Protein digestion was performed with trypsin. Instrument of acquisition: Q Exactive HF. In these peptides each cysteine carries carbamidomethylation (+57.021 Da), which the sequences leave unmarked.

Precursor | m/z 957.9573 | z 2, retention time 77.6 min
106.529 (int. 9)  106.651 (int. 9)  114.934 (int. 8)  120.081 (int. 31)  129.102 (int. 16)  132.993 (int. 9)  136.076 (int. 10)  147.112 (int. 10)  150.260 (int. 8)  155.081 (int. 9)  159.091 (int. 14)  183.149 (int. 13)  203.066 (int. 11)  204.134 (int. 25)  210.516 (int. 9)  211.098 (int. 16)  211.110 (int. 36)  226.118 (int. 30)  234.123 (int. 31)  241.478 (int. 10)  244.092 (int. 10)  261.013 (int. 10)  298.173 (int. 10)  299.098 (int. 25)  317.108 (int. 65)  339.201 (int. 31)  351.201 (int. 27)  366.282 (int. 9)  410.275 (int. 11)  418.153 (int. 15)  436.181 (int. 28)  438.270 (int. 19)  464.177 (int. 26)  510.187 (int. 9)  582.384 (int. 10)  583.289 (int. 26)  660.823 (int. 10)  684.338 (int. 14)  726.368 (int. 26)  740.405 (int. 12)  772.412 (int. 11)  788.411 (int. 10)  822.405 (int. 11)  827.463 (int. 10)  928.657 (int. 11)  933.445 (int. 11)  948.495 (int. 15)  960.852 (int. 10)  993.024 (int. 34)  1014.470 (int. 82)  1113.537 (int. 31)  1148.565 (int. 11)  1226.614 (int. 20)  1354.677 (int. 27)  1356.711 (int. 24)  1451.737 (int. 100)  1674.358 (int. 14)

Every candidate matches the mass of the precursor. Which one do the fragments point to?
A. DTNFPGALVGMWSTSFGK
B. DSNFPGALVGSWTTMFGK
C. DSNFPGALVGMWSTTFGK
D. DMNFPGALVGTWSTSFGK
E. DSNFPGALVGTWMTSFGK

Candidate B: DSNFPGALVGSWTTMFGK.

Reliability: 99%
Peaks accounted for:
immonium F	120.08
y1-18	129.10
y1	147.11
internal PG	155.08
immonium W	159.09
b2	203.07
y2	204.13
internal PGA	226.12
b3-18	299.10
b3	317.11
internal PGAL	339.20
y3	351.20
a4	436.18
internal PGALV	438.27
b4	464.18
y5	583.29
y6	684.34
y14^2	726.37
y9	1014.47
y10	1113.54
y11	1226.61
y13	1354.68
y14	1451.74